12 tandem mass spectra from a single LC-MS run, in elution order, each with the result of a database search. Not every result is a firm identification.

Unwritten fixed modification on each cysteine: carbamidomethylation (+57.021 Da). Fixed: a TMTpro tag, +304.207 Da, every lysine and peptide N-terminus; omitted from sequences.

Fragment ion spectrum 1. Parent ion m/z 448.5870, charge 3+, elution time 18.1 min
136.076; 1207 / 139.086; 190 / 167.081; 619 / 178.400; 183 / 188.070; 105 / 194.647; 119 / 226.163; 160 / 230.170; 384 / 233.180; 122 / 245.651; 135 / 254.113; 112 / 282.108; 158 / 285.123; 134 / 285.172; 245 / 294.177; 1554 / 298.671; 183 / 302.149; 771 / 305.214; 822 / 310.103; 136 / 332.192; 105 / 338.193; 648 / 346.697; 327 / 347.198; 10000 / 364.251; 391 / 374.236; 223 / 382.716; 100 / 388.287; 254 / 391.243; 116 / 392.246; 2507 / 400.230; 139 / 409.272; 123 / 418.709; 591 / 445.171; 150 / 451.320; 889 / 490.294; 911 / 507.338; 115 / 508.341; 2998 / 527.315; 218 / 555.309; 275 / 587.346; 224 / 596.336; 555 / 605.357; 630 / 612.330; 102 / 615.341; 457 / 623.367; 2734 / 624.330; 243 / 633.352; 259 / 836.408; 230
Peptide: unknown
Observed mass: 1342.739 Da

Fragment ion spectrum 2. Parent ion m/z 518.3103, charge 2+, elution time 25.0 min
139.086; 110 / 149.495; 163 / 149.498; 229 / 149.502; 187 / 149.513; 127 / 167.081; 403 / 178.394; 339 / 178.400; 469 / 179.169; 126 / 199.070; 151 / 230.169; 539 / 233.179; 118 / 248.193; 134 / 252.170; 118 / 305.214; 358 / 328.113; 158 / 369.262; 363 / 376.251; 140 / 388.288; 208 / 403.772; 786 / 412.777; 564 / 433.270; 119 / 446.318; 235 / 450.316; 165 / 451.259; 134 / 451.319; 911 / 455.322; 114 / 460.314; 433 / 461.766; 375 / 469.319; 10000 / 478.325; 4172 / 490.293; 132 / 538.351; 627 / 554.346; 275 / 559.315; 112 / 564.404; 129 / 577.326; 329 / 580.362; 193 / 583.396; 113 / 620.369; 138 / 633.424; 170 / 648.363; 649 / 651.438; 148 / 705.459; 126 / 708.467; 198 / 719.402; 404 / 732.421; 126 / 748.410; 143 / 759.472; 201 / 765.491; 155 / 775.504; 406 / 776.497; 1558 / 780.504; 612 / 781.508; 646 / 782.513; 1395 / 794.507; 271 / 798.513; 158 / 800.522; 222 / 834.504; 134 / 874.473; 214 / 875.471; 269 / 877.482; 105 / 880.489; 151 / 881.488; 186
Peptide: unidentified
Observed mass: 1034.606 Da

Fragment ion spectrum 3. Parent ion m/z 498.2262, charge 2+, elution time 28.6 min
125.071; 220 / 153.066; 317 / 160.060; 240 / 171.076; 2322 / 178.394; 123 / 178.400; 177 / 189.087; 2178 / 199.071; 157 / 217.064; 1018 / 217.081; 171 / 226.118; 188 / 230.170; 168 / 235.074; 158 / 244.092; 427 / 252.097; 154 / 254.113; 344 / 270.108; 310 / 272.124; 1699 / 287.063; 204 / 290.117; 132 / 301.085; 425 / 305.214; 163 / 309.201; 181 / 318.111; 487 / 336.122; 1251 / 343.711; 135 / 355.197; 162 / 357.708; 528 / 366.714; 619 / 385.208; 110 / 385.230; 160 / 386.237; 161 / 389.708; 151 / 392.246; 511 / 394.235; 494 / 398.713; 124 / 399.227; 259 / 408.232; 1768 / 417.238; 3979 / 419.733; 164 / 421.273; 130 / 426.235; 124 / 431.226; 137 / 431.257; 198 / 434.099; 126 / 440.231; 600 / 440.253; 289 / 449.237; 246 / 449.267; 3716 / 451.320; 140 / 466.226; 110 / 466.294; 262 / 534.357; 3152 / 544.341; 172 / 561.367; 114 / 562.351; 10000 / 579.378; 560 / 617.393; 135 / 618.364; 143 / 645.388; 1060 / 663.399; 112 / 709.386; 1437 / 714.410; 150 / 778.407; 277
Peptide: not identified
Observed mass: 994.438 Da

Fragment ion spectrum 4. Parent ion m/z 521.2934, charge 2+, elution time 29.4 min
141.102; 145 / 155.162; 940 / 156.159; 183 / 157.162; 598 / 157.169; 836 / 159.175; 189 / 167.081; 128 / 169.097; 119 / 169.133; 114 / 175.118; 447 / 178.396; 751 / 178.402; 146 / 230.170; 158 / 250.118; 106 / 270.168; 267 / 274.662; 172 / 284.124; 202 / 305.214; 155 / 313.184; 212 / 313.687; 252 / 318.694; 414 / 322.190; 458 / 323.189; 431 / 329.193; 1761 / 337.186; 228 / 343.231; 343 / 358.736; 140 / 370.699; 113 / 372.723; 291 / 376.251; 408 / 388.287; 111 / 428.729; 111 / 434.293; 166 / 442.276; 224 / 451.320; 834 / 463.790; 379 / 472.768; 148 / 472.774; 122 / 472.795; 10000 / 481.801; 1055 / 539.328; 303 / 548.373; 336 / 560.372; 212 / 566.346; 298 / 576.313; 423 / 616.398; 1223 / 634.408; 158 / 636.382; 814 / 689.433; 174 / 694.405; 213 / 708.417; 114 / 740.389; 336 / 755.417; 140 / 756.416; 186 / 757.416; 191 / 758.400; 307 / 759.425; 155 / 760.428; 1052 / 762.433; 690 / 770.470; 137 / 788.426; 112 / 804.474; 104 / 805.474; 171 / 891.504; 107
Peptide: unidentified
Observed mass: 1040.572 Da

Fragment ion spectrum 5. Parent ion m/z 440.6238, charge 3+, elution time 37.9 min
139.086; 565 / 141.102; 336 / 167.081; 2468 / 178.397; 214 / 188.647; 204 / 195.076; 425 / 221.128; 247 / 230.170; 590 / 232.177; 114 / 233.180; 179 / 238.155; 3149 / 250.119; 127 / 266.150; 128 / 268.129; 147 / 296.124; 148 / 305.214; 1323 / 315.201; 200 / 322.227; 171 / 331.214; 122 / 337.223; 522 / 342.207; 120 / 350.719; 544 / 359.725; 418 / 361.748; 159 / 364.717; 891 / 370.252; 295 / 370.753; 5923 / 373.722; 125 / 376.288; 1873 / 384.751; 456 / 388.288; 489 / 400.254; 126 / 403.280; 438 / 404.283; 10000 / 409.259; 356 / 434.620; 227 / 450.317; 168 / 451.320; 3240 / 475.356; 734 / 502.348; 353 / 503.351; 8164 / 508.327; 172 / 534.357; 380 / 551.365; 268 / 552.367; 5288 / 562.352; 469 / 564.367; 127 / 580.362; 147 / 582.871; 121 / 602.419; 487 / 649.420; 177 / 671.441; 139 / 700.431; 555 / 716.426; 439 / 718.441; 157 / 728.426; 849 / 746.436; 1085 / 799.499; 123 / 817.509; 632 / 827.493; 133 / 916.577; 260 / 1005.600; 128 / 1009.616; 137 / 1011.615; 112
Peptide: none found
Observed mass: 1318.850 Da

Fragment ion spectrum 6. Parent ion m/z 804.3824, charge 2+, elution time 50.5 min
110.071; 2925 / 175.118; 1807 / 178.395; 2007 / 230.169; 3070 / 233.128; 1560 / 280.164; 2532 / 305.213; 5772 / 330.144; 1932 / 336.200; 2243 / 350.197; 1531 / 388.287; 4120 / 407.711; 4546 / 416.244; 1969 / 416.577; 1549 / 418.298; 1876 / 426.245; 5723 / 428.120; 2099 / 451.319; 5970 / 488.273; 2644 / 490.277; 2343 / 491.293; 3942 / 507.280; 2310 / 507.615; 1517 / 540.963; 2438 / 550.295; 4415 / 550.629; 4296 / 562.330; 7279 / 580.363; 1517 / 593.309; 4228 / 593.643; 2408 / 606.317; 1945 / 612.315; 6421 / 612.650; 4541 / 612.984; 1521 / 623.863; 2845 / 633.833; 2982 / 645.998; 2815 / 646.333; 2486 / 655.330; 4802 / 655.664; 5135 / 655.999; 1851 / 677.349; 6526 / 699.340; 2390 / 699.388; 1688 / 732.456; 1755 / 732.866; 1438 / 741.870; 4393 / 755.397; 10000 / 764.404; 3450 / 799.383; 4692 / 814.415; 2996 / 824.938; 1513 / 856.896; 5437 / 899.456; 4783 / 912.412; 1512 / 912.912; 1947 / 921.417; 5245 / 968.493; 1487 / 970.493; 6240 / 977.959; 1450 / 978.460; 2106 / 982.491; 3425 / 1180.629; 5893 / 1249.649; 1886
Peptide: no confident match
Observed mass: 1606.750 Da

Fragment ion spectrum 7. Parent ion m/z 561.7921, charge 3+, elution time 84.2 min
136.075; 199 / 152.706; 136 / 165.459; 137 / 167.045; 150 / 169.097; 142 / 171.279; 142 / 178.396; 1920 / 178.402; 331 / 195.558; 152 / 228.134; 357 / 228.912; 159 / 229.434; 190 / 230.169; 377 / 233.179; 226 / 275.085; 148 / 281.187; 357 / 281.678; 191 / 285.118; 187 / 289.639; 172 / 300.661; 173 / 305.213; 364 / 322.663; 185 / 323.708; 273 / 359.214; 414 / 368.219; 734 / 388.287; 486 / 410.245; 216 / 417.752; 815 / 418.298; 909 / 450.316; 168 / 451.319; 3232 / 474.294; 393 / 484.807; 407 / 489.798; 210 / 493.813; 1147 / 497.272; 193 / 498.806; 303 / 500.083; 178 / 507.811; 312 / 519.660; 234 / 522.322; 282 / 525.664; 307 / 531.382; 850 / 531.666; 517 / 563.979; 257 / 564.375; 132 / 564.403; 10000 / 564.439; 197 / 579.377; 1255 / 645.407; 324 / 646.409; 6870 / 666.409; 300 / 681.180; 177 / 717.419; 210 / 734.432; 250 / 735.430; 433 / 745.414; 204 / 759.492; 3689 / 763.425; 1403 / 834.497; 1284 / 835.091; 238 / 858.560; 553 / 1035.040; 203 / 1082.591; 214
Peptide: unidentified
Observed mass: 1682.354 Da

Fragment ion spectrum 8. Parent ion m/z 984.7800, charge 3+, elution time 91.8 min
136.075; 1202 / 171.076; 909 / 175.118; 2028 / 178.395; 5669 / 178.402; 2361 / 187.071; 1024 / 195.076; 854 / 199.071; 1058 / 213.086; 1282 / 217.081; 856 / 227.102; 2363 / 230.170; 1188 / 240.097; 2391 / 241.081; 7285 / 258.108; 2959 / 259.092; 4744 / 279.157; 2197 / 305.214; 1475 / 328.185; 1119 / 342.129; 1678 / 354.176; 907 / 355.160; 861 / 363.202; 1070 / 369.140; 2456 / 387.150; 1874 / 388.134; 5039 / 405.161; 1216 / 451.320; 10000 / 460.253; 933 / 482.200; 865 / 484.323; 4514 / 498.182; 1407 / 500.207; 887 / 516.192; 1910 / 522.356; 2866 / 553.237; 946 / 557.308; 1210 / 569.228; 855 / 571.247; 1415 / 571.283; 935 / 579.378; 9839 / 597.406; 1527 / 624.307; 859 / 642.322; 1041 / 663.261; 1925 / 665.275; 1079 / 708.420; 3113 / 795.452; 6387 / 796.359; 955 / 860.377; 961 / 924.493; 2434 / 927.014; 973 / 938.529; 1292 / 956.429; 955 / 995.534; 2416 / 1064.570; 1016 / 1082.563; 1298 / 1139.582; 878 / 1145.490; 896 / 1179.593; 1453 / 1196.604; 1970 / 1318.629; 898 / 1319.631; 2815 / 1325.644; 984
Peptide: unidentified
Observed mass: 2951.318 Da

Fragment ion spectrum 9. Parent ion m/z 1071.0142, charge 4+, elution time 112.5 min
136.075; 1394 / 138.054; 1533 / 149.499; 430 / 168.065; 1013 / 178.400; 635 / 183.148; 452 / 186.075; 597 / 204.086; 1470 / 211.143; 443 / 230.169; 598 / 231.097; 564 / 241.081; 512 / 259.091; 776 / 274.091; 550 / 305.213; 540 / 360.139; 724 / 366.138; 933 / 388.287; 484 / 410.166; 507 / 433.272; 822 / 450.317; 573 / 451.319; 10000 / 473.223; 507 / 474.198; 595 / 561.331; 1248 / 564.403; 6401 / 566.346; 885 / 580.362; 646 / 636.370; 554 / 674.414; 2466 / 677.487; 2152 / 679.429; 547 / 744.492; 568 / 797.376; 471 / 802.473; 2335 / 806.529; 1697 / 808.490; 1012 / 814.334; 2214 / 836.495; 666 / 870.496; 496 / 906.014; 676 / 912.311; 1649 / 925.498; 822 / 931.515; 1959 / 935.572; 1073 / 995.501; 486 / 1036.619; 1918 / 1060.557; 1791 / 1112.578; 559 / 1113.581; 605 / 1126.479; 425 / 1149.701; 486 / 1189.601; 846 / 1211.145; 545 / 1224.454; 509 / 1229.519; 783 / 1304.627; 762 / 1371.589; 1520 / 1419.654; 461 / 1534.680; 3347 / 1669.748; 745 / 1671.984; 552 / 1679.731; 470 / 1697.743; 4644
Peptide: unknown
Observed mass: 4280.028 Da

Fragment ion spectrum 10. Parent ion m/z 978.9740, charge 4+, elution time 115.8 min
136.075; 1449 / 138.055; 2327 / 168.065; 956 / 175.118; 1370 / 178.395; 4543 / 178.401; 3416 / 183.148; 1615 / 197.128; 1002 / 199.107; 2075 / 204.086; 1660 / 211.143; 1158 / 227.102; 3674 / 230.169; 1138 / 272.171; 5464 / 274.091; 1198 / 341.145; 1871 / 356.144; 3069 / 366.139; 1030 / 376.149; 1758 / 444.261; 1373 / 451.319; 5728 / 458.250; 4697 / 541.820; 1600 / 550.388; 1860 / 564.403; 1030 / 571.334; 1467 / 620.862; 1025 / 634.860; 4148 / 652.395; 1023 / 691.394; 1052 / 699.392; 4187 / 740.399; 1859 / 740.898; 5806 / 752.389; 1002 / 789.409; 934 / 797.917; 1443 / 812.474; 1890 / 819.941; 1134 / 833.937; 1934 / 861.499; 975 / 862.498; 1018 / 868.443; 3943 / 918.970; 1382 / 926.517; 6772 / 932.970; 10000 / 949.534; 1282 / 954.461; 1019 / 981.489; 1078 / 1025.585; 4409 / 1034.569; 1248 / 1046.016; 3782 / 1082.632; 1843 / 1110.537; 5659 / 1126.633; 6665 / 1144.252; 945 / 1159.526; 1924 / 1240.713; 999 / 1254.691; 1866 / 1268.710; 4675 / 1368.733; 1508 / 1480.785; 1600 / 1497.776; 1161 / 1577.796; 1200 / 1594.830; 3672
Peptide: none found
Observed mass: 3911.867 Da

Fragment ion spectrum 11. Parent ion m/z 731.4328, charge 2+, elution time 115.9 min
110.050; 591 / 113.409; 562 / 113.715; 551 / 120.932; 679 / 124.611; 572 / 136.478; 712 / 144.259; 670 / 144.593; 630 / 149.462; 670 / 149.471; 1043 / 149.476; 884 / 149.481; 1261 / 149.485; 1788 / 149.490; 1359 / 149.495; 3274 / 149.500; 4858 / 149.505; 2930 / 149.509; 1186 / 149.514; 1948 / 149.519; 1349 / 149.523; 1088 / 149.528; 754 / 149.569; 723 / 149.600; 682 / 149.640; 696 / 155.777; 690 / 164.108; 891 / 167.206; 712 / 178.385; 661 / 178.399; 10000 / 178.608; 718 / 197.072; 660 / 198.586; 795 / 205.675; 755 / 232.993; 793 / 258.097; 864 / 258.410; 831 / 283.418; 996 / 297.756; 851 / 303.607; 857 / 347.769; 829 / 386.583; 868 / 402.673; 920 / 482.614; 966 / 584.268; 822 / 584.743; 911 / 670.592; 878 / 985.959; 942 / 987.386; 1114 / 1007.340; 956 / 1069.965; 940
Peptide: none found
Observed mass: 1460.851 Da

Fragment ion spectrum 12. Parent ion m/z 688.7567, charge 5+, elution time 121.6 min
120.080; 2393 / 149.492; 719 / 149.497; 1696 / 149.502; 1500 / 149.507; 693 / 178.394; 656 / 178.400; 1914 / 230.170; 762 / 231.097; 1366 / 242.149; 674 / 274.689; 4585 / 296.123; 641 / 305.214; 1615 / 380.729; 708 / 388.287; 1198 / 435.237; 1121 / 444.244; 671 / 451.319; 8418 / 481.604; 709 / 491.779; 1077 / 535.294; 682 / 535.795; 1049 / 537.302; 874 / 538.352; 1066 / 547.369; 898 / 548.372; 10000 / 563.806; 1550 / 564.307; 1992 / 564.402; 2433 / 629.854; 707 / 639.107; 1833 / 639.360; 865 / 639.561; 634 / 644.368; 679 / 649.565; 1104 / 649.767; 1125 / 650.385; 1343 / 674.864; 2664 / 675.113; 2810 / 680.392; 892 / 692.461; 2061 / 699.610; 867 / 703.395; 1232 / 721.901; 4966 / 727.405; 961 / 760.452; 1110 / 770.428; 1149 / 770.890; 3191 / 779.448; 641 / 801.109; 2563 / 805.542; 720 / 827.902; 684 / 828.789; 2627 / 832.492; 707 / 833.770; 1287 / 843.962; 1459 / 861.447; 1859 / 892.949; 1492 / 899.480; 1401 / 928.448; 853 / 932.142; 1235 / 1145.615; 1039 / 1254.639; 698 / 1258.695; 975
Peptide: unassigned
Observed mass: 3438.747 Da

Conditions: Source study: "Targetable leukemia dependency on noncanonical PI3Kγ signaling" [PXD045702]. The specimen is from Homo sapiens. The study examines the dependency of acute leukemia cells on noncanonical PI3Kγ signaling, including PAK1 as a substrate, and the effects of the PI3Kγ inhibitor eganelisib. These runs are two injections of one TMTpro-18plex multiplexed phosphopeptide-enriched sample, so the conditions are mixed within each run. Sample conditions: extract: phosphopeptide enrichment (Fe-NTA). Digest: trypsin. Peptides were fragmented with HCD and the spectra were recorded on Orbitrap Fusion Lumos.